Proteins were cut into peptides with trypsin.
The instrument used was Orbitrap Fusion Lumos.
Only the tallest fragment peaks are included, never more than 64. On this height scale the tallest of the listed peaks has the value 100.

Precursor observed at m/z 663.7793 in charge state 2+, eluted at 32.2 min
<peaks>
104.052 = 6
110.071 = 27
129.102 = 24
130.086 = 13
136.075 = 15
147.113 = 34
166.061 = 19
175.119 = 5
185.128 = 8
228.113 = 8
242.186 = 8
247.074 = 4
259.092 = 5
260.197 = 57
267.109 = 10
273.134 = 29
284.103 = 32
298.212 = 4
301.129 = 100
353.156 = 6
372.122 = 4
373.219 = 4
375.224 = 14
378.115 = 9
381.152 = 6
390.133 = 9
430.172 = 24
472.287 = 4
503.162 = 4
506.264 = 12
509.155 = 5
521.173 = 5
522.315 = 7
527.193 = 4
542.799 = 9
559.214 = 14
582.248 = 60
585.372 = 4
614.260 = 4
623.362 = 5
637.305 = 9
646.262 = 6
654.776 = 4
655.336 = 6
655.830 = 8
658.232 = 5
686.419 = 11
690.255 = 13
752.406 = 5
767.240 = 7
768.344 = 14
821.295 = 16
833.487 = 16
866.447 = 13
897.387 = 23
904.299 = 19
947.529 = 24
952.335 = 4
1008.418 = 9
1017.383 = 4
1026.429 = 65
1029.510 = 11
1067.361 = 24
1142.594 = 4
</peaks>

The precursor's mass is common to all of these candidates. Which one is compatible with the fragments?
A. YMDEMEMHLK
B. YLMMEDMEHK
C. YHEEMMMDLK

Candidate C. In terms of matched b and y ions, the counts are 4 for A, 2 for B and 16 for C.

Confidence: 99%
Fragment annotation:
* 301.13 = b2
* 1026.43 = y8
* 582.25 = y9^2+
* 260.20 = y2
* 147.11 = y1
* 273.13 = a2
* 110.07 = immonium H
* 129.10 = y1-18
* 430.17 = b3
* 1067.36 = b8
* 897.39 = y7
* 821.30 = b6
* 136.08 = immonium Y
* 768.34 = y6
* 375.22 = y3
* 559.21 = b4
* 690.26 = b5
* 130.09 = y1-17
* 506.26 = y4
* 267.11 = int. HE
* 637.31 = y5
* 1008.42 = y8-18
* 378.12 = int. MMD
* 390.13 = int. EEM
* 242.19 = y2-18
* 104.05 = immonium M
* 521.17 = int. EEMM
* 259.09 = int. EE
* 509.16 = int. MMMD
* 527.19 = int. HEEM
* 654.78 = precursor-18^2+
* 247.07 = int. MD
* 952.34 = b7
* 372.12 = int. EEM-18
Another precursor seems to contribute: IALYNETPLHR/2 at m/z 663.86, with y1 175.12, b2 185.13, b3 298.21, y4 522.32, y5 623.36, y6 752.41, y7 866.45, y8 1029.51, y9 1142.59